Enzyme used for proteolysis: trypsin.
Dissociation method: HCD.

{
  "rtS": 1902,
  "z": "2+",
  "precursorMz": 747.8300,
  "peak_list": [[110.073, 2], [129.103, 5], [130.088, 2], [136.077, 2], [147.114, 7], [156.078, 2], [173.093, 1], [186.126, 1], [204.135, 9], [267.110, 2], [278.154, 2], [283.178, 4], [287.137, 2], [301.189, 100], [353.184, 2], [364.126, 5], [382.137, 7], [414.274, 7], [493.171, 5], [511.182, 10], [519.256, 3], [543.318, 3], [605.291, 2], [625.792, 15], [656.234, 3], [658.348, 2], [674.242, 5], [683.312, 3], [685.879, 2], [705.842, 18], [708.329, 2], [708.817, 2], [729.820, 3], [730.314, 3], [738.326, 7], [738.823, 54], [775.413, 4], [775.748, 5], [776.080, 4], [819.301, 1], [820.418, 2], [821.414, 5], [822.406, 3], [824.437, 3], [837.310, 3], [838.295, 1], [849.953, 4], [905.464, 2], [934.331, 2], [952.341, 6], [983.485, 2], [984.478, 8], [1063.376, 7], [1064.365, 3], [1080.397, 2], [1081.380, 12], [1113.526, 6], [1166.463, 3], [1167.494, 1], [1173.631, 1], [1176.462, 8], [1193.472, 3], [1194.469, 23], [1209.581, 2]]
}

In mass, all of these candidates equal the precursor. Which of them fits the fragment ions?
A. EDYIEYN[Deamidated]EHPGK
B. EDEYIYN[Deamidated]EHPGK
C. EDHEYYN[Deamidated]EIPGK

The answer is EDHEYYN[Deamidated]EIPGK, option C. Matched ions (b and y): 6 for A, 6 for B and 18 for C.

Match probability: 0.99
Peak labels: 147.114: y1, 204.135: y2, 301.189: y3, 414.274: y4, 543.318: y5, 658.348: y6, 821.414: y7, 984.478: y8, 1113.526: y9, 625.792: y10(2+), 683.312: y11(2+), 382.137: b3, 511.182: b4, 674.242: b5, 837.310: b6, 952.341: b7, 1081.380: b8, 1194.469: b9, 129.103: y1-H2O, 130.088: y1-NH3, 186.126: y2-H2O, 283.178: y3-H2O, 364.126: b3-H2O, 493.171: b4-H2O, 656.234: b5-H2O, 819.301: b6-H2O, 934.331: b7-H2O, 1063.376: b8-H2O, 1064.365: b8-NH3, 1176.462: b9-H2O, 738.823: precursor-H2O(2+), 267.110: internal HE, 110.073: imm(H), 136.077: imm(Y)